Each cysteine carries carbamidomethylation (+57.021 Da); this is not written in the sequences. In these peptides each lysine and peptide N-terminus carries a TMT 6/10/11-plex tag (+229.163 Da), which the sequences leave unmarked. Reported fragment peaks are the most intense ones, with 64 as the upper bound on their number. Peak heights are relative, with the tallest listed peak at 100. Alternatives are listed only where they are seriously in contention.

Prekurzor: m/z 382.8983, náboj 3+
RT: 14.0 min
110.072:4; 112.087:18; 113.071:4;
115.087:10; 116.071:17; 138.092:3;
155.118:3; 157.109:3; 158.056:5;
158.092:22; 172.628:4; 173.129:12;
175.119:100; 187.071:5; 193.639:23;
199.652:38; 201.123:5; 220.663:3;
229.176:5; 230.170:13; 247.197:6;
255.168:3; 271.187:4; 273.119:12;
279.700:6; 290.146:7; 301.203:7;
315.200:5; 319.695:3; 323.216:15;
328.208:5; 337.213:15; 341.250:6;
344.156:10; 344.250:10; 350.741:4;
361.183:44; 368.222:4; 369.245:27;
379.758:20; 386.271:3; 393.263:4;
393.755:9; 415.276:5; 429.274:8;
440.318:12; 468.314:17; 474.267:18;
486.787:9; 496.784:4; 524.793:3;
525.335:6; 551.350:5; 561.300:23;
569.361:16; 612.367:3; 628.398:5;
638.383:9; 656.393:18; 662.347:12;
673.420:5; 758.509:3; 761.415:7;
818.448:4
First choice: RVTSIADR, near certain, 99%
Mods: only the fixed ones
Molecular formula: C45[13C]4H88N15[15N]O15
Precursor error: +1.0 ppm
Share of listed intensity explained: 61%
Bond coverage: 7 of 7
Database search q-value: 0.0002
Neutral mass: 1145.673 Da
Residues the ladder does not order: none
Fragment ions: imm(R-NH3) at 112.087, y1-H2O at 157.109, y1-NH3 at 158.092, int(VT-CO) at 173.129, y1 at 175.119, int(AD) at 187.071, b1²⁺ at 193.639, int(VT) at 201.123, tag ion at 230.170, y2-NH3 at 273.119, y2 at 290.146, b4-H2O²⁺ at 328.208, b4²⁺ at 337.213, y3-NH3 at 344.156, y3 at 361.183, b1 at 386.271, b5²⁺ at 393.755, b6²⁺ at 429.274, b2-NH3 at 468.314, y4 at 474.267, b7²⁺ at 486.787, y5 at 561.300, b3-NH3 at 569.361, b4-NH3 at 656.393, y6 at 662.347, b4 at 673.420, y7 at 761.415

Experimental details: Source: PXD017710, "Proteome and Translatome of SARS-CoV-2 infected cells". Source species: Homo sapiens. Digestion protease: trypsin. Setup: Q Exactive HF, HCD.